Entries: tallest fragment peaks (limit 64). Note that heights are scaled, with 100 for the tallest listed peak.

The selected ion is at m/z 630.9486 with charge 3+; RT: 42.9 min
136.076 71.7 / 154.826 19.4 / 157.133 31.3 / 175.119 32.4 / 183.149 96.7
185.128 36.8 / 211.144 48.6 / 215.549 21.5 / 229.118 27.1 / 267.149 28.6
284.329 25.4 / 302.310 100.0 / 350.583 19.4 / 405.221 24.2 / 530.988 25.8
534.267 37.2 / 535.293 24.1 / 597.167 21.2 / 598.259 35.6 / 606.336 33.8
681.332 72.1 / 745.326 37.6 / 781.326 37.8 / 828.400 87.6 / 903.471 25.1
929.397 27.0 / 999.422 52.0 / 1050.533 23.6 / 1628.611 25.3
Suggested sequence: YGPHPDNFAFFEFM[+15.9949]R
ID confidence: probable, 90%
Mods: oxidation on M14 | Molecular formula: C90H115N21O23S | Monoisotopic mass: 1889.8195 Da | Precursor mass error: +2.3 ppm | Explained intensity: 39% | Bonds covered: 5 of 14 | Precursor neutral mass: 1889.824 Da | Order not shown by the fragments: Y1-N7, F8-A9, E12-M14
Fragment matches: imm(Y) (136.08); y1 (175.12); y3-CH4SO (405.22); y4 (598.26); y5-CH4SO (681.33); y5 (745.33); b7 (781.33); y6-CH4SO (828.40); b9 (999.42)

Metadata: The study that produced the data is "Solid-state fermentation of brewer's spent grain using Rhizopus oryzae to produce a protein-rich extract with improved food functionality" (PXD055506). The study's record names Hordeum vulgare and Rhizopus arrhizus. Experimental condition: treatment: solid-state fermentation with Rhizopus oryzae; material: brewer's spent grain. enzyme=trypsin. The instrument was Q Exactive HF, and the fragmentation method was HCD.